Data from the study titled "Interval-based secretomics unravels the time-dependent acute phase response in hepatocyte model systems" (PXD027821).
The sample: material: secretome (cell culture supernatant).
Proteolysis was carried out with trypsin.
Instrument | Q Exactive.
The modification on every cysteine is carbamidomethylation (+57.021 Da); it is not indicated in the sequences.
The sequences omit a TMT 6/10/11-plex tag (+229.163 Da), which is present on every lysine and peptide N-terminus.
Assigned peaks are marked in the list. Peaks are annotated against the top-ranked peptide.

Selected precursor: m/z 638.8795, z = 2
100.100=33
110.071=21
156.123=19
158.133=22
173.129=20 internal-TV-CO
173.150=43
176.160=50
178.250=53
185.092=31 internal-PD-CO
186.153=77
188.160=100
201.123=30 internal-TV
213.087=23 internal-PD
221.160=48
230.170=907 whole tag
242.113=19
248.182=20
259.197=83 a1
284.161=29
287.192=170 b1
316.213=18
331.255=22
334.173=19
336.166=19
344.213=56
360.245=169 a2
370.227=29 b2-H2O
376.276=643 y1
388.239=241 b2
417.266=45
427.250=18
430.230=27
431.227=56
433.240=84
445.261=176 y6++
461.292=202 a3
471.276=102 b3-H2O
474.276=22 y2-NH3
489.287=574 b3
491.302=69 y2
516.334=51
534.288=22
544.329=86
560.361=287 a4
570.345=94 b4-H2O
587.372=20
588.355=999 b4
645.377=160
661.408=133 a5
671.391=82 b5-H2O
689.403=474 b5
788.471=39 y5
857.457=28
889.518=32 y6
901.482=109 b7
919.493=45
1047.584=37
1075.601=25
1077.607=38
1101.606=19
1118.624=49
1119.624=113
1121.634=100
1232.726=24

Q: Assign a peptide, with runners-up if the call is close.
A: GTTVTPDK
Confidence: 99%

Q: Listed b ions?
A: b1, b2, b3, b4, b5 and b7.

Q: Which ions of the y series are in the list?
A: y1, y2, y5 and y6.

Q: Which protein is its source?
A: Proteasomal ubiquitin receptor ADRM1 (ADRM1, Q16186), residues 35 to 42.

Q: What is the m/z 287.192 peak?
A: The peak at m/z 287.192 comes from b1, that is, the first residue (G), charge 1+.